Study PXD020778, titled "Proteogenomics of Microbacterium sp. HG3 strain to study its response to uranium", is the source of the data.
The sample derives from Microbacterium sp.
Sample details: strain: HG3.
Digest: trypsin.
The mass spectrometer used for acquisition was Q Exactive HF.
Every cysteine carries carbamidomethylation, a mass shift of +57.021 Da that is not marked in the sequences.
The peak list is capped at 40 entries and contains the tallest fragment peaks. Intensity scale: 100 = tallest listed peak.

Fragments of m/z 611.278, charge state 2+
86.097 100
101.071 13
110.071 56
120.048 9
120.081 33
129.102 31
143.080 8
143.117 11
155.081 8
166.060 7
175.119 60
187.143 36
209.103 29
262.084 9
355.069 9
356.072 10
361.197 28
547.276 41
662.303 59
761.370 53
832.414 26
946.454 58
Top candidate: GAM(ox)NAVDWWR
P(correct): 0.99
Alternatives: none found
Molecular formula: C54H76N16O15S
Calculated monoisotopic mass: 1220.5397 Da
Intensity explained: 50%
Cleavages seen: 7 of 9
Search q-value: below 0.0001
Protein: Methionyl-tRNA formyltransferase (fmt, A0AAD3X869)
Order not shown by the fragments: G1-M3
Interpreted peaks:
ion	m/z
y(1)	175.119
y(2)	361.197
y(3)	547.276
y(4)	662.303
y(5)	761.370
y(6)	832.414
y(7)	946.454
a(2)	101.071
internal M(ox)N	262.084